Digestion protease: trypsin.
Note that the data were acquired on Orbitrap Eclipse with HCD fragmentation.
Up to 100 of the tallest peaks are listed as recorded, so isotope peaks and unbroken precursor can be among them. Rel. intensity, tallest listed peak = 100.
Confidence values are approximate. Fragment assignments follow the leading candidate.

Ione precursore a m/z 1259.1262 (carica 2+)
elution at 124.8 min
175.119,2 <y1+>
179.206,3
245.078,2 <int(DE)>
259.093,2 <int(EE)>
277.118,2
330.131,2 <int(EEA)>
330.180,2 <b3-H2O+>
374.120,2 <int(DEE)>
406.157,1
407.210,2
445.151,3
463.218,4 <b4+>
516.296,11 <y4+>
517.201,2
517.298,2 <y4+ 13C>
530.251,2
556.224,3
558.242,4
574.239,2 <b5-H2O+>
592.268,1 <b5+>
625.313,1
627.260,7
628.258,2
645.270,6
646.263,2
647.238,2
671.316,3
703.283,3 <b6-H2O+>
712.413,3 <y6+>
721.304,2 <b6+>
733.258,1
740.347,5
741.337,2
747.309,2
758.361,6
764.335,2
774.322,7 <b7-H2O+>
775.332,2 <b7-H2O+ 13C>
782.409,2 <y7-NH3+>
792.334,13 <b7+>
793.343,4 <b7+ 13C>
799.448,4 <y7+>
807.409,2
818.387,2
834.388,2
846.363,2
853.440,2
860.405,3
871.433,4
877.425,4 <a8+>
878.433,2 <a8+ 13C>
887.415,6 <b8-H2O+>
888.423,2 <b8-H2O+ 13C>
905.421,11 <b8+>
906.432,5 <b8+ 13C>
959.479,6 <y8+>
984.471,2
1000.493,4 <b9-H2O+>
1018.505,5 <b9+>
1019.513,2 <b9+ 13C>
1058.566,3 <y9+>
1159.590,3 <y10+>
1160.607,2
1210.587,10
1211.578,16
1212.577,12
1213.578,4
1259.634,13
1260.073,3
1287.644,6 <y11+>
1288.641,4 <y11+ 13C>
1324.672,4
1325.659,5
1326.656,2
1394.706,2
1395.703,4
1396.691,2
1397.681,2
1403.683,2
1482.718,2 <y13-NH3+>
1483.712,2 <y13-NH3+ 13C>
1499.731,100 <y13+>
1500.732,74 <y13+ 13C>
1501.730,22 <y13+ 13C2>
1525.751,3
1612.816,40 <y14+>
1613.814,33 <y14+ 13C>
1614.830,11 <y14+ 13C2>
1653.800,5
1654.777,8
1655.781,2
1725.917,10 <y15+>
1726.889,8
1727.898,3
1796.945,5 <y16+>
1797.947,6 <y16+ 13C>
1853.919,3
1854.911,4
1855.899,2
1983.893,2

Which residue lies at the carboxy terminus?
Arginine (R)

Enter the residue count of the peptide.
22 amino acid residues.

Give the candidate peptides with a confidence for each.
FSLDEEAILPDQTVC[Carbamidomethyl]SPVPMLR
Conf.: 0.90